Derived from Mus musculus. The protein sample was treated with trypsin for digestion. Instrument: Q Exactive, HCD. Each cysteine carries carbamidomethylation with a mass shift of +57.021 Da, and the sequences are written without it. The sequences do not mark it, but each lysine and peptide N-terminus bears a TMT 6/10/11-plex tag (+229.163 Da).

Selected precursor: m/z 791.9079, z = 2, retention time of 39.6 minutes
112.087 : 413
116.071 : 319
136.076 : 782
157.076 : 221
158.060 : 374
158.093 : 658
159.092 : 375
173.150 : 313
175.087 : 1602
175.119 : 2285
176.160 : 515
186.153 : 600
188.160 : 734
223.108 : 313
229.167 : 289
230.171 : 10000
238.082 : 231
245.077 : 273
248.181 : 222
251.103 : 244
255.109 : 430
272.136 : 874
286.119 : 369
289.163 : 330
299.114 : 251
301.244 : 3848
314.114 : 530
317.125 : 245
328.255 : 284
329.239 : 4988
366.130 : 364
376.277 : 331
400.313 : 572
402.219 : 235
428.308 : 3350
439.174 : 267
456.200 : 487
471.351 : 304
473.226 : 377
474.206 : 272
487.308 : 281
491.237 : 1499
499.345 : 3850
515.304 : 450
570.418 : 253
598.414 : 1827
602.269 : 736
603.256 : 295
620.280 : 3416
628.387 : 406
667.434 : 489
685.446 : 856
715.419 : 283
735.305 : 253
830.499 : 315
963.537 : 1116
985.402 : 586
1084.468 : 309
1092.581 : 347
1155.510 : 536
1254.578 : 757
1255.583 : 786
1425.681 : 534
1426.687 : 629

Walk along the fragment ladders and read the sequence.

The precursor m/z of 791.9079 at charge 2+ translates to a neutral mass of 1581.801 Da.

The y series goes from the C-terminus, and its starting value is water plus a proton (19.018):
y1 175.119: +156.101 = R
y2 289.163: +114.044 = N
y ion 491.237: +202.074 = a gap, perhaps A + M, or D + S
y ion 620.280: +129.043 = E
y ion 735.305: +115.025 = D
y ion 985.402: +250.097 = a gap, perhaps S + Y
y ion 1084.468: +99.066 = V
y ion 1155.510: +71.042 = A
y ion 1254.578: +99.068 = V
Intact peptide (MH+) less the final y ion: 328.23 = V with the terminal +229.16

Beginning at a proton (1.007), read the b ions from the N-terminus:
b1 329.239: +328.232 = V with the terminal +229.16
b2 428.308: +99.069 = V
b3 499.345: +71.037 = A
b4 598.414: +99.069 = V
b5 685.446: +87.032 = S
b7 963.537: +278.091 = a gap, perhaps D + Y, or F + M, or M + M(+15.99)
b8 1092.581: +129.044 = E
Remaining mass between the last b ion and MH+ - H2O: 472.22 = residues not identified by this step

b 685.446 plus y 735.305 differs from the neutral mass plus two protons by 163.06 = Y

So far the sequence reads VVAVSYDE<gap 202.074>NR, with masses in place of the unread parts.

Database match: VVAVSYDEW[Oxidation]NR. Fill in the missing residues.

202.074: W[Oxidation], 202.074 by calculation
Whole peptide: calculated 1581.799 Da, measured 1581.801.

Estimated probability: 0.90
Interpreted peaks:
230.171 cleaved tag
329.239 b1
499.345 b3
301.244 a1
620.280 y4
428.308 b2
175.119 y1
598.414 b4
491.237 y3
963.537 b7
272.136 y2-NH3
685.446 b5
1255.583 y10 13C
136.076 imm(Y)
1254.578 y10
602.269 y4-H2O
158.093 y1-NH3
985.402 y7
400.313 a2
1155.510 y9
667.434 b5-H2O
112.087 imm(R-NH3)
473.226 y3-H2O
159.092 imm(W)
366.130 int SYD
1092.581 b8
289.163 y2
830.499 b6-H2O
223.108 int SY-CO
1084.468 y8
471.351 a3
603.256 y4-NH3
245.077 int DE
474.206 y3-NH3
570.418 a4
735.305 y5
317.125 int W[Oxidation]N
251.103 int SY